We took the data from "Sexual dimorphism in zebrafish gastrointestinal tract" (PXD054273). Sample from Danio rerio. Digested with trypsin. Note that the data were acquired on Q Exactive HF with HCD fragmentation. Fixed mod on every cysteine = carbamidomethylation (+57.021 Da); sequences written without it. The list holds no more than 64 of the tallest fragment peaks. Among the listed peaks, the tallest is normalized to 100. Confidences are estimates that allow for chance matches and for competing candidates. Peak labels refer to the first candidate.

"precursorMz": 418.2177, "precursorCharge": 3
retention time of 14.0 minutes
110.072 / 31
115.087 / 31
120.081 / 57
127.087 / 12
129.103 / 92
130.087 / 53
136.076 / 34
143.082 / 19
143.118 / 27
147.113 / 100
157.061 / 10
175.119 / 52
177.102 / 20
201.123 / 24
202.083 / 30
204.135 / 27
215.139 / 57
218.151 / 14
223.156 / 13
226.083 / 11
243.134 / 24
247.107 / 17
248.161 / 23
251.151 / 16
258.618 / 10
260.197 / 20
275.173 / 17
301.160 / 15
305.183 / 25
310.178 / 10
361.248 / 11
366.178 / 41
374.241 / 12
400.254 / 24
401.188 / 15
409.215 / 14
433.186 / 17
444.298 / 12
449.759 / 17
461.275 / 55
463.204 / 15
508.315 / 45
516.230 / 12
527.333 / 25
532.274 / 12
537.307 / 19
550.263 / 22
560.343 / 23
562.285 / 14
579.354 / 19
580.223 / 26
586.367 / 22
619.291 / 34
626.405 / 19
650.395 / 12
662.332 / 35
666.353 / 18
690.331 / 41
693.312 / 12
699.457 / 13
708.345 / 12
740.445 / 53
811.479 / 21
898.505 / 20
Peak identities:
147.113  y(1) +K
260.197  y(2) +L
374.241  y(3) +N
461.275  y(4) +S
560.343  y(5) +V
433.186  b(3) +M(ox)RE
580.223  b(4) +M(ox)
693.312  b(5) +L
129.103  y(1)-H2O
130.087  y(1)-NH3
Candidate: M(ox)REM(ox)LVSNLK
Reliability: 99%
Next best: none in contention
Calculated mass: 1251.6315 Da | Precursor error: -0.2 ppm | Intensity explained: 25% | Protein match: Aspartate aminotransferase, mitochondrial (got2a, Q7SYK7) | Location: 352-361 | Precursor neutral mass: 1251.631 Da | Order taken from the database: M1-E3